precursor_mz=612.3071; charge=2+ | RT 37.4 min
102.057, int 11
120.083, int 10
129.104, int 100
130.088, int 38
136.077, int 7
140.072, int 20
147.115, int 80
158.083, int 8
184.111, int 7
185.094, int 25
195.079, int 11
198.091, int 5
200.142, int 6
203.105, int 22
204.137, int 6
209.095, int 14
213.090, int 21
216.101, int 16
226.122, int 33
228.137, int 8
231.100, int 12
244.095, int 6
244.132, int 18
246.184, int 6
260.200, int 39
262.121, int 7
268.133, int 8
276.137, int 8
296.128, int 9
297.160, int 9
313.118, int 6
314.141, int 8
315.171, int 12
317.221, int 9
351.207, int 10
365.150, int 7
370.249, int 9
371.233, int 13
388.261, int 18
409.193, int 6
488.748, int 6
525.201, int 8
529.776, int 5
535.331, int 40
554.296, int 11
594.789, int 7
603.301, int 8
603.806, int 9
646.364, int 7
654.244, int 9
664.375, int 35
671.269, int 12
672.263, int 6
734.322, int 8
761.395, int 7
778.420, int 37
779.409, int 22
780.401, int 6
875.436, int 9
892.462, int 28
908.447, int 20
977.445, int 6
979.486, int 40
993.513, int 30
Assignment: ETTNNEFQIK
Estimated probability: 0.99
Not ruled out: none found
Modified residues: none | Precursor mass error: +13.6 ppm | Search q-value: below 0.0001 | Taxon: Leuconostoc gasicomitatum | Order not fixed by the main ion series: E1-T2
Peaks accounted for:
129.104	y1-H2O
147.115	y1
535.331	y4
260.200	y2
130.088	y1-NH3
778.420	y6
664.375	y5
993.513	y8
892.462	y7
203.105	a2
213.090	b2-H2O
388.261	y3
216.101	internal-TN
371.233	y3-NH3
671.269	b6-H2O
231.100	b2
102.057	a1
120.083	immonium F
603.806	precursor-H2O²⁺ 13C
875.436	y7-NH3
370.249	y3-H2O
314.141	b3-H2O
603.301	precursor-H2O²⁺
276.137	internal-FQ
761.395	y6-NH3
646.364	y5-H2O
244.095	internal-NE
488.748	y8-NH3²⁺
198.091	internal-TN-H2O
Likely co-fragmented peptide: DKAEDAFEAVK [z=2] - b2 244.132, y2 246.184, b3 315.171, y3 317.221, y7 779.409, y8 908.447, y9 979.486

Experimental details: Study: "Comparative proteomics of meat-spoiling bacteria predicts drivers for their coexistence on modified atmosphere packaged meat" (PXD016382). Sample conditions: material: bacterial cells; medium: meat simulation medium; time: exponential growth phase. Digestion of the proteins employed trypsin. The peptide ions were fragmented by HCD; the mass spectrometer was Q Exactive HF-X.